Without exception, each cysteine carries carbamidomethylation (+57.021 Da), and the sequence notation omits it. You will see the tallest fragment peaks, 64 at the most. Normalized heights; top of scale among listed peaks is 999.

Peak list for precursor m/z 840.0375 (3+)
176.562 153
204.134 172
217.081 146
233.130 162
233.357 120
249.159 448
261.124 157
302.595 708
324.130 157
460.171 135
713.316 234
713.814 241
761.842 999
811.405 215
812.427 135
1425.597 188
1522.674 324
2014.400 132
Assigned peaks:
- 204.134: y2
- 713.316: y13^2
- 1522.674: y14
- 761.842: y14^2
- 249.159: a2
- 217.081: internal DT
- 233.130: internal PY-28
- 261.124: internal PY
- 713.814: y13^2 M+1
Leading candidate: YIDTDQPYPPGDESHNQELDGK
Est. probability: 60%

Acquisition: This one is from Aspergillus brasiliensis CBS 101740. Proteins briefly migrated in SDS-PAGE, excised as a single band, cysteines alkylated, trypsin digested; label-free LC-MS/MS on a Q Exactive HF. Experimental condition: strain: CBS 101740; material: conidia; treatment: untreated control; dose: 0 J/cm2. The sample was digested using trypsin. Source instrument: Q Exactive HF.